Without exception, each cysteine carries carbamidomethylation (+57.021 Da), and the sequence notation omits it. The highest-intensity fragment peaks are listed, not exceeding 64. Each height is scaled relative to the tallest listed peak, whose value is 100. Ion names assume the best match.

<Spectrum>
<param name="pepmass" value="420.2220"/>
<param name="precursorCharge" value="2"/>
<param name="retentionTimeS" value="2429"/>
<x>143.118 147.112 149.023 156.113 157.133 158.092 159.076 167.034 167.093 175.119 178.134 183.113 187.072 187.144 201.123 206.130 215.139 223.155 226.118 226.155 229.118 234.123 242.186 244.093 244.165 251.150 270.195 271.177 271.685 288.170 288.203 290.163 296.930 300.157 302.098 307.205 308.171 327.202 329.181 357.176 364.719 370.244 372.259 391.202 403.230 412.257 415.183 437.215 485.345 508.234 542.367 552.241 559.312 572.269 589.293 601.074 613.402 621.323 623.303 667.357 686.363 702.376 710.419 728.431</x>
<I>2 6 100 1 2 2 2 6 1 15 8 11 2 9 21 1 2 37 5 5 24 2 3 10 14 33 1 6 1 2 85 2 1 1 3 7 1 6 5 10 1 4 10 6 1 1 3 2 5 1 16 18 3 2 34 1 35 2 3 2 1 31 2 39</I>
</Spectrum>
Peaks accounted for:
y1-NH3 158.092
y1 175.119
a2 223.155
b2 251.150
y2-H2O 270.195
y2-NH3 271.177
y2 288.203
b3-H2O 290.163
LGE internal 300.157
GED internal 302.098
b3 308.171
y3 403.230
LGED internal 415.183
b4 437.215
b5 552.241
y5-NH3 572.269
y5 589.293
y6 702.376
Best hit: HLGEDIR
Certainty: 0.99
Modified residues: none
Error: -0.3 ppm
Matched intensity: 41%
Bond coverage: 6 of 6
Residues the ladder does not order: none

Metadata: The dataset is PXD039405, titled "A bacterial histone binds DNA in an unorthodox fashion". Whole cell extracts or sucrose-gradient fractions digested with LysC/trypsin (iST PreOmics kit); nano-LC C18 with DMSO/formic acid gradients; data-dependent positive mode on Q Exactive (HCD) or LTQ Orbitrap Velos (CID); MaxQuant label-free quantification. The sample: organism: Bdellovibrio bacteriovorus; material: cells; extract: whole cell extract; method: Q Exactive, HCD, 120 min gradient. Digestion of the proteins employed trypsin. Dissociation method: HCD.